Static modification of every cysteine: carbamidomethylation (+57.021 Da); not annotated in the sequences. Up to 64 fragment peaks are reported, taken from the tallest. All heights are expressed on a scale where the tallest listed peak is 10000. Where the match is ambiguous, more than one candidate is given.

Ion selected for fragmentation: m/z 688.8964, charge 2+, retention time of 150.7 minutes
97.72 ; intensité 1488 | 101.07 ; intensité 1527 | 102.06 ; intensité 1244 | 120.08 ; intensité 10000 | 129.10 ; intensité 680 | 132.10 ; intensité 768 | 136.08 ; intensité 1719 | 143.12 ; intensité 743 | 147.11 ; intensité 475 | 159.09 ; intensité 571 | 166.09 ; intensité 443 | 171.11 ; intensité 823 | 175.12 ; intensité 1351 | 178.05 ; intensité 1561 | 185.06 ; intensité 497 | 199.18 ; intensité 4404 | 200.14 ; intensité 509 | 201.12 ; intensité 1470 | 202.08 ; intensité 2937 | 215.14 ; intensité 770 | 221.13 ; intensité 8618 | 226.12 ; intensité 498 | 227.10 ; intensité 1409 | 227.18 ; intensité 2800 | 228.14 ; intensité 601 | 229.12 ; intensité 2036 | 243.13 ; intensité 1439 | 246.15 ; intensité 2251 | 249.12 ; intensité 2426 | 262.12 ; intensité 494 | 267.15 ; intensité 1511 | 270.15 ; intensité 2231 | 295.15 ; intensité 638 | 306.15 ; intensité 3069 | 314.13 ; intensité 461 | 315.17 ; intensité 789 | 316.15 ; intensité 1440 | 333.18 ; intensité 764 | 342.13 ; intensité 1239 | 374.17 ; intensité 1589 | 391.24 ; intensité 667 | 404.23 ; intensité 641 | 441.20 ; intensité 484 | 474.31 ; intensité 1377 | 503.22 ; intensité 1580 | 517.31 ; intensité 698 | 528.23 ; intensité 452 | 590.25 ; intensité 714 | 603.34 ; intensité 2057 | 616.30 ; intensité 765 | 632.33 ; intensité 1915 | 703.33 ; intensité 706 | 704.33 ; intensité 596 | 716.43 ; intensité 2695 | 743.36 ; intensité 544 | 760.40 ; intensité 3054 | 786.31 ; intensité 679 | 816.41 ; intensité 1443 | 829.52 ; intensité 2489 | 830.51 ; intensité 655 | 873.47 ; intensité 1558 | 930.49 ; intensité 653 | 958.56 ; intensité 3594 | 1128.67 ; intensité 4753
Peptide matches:
1. TFGLELLESVLR	99%
Bond coverage: 8 of 11 | Neutral mass: 1375.778 Da
Assigned peaks: y1 +R (175.12), y4 +SVL (474.31), y5 +E (603.34), y6 +L (716.43), y7 +L (829.52), y8 +E (958.56), y10 +GL (1128.67), b2 +TF (249.12), b3 +G (306.15), a2 (221.13), internal GL-CO (143.12), internal GL (171.11), internal LL-CO (199.18), internal LE-CO (215.14), internal LL (227.18), internal LE (243.13), internal ESV (316.15), imm E (102.06), imm F (120.08)

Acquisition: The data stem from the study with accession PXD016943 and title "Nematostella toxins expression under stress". Source species: Nematostella vectensis. enzyme=trypsin. Spectra from Q Exactive, fragmentation method HCD.